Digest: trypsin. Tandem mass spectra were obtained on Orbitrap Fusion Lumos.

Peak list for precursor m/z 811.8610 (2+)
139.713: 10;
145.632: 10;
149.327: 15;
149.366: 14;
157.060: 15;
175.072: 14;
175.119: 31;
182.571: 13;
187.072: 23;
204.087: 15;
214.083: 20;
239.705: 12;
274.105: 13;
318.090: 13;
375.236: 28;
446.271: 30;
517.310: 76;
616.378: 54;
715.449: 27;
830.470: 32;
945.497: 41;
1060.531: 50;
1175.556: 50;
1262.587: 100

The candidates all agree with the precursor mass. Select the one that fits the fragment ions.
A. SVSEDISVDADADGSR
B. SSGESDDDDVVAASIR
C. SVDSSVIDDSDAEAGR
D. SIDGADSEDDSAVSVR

Best fit: B

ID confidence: 99%
Ion assignments: 175.119 y1 | 375.236 y3 | 446.271 y4 | 517.310 y5 | 616.378 y6 | 715.449 y7 | 830.470 y8 | 945.497 y9 | 1060.531 y10 | 1175.556 y11 | 1262.587 y12 | 175.072 b2 | 157.060 b2-H2O | 214.083 b3-H2O | 187.072 int(GE) | 274.105 int(SGE)